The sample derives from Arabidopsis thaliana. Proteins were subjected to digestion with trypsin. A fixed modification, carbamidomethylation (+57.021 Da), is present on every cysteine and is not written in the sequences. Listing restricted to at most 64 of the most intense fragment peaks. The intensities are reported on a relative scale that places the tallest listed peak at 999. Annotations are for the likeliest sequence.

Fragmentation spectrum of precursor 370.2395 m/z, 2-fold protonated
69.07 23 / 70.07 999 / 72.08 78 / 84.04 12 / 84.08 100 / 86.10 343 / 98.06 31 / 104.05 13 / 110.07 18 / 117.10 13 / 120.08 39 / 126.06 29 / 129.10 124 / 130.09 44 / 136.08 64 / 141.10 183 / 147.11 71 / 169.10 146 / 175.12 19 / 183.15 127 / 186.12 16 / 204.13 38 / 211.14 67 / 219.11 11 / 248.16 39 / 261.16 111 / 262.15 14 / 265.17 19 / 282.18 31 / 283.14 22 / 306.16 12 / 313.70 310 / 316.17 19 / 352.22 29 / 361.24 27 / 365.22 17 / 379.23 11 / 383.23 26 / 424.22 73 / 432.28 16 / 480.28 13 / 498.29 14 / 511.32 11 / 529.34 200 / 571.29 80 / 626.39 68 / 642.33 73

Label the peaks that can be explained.
* 147.11 = y1
* 248.16 = y2
* 361.24 = y3
* 432.28 = y4
* 529.34 = y5
* 265.17 = y5^2
* 626.39 = y6
* 313.70 = y6^2
* 211.14 = b2
* 379.23 = b4
* 129.10 = y1-18
* 130.09 = y1-17
* 511.32 = y5-18
* 183.15 = a2
* 141.10 = internal PA-28
* 169.10 = internal PA
* 282.18 = internal PAL
* 383.23 = internal PALT
* 480.28 = internal PPALT
* 70.07 = imm P
* 84.08 = imm K-17
* 86.10 = imm L/I

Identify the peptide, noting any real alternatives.
1. IPPALTK: 99%

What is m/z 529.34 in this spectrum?
The m/z 529.34 peak is y5, meaning the last 5 residues (PALTK), charge 1+.